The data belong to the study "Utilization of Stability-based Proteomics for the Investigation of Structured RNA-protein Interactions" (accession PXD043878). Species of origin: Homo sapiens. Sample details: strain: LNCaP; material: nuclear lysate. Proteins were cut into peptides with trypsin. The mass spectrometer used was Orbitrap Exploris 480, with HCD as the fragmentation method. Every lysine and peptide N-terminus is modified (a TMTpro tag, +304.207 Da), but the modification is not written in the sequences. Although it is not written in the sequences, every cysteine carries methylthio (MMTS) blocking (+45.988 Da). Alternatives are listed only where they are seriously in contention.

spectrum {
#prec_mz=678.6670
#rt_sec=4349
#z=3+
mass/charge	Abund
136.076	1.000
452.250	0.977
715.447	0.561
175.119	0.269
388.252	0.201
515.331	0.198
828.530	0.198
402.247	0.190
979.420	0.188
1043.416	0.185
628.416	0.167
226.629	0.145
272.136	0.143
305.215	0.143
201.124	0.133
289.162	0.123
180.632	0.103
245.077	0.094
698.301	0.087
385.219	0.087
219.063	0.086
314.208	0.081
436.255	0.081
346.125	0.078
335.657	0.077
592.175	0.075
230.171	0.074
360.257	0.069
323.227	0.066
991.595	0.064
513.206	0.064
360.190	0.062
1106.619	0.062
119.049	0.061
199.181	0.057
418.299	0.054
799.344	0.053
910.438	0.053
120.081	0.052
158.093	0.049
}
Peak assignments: 136.076 = immonium Y | 452.250 = b1 | 715.447 = y6 | 175.119 = y1 | 515.331 = y4 | 828.530 = y7 | 402.247 = y3 | 979.420 = b6-CH4SO | 1043.416 = b6 | 628.416 = y5 | 272.136 = y2-NH3 | 305.215 = cleaved tag | 201.124 = internal LS | 289.162 = y2 | 245.077 = internal ED | 698.301 = b3 | 385.219 = y3-NH3 | 314.208 = internal LSL | 346.125 = internal TED | 592.175 = internal PCTED | 991.595 = y8 | 1106.619 = y9 | 799.344 = b4 | 158.093 = y1-NH3
First choice: M[+15.9949]PCTEDYLSLILNR
Posterior probability: 0.99
Chemical formula: C81[13C]7H145N19[15N]2O27S3; Monoisotopic mass: 2032.9956 Da; Intensity explained: 80%; Backbone bonds with an ion: 12 of 13; Protein: Albumin (ALB, P02769); Protein positions: 469-482; Taxon: Bos taurus; Neutral mass: 2032.979 Da; Residues whose order the peaks leave open: P2-C3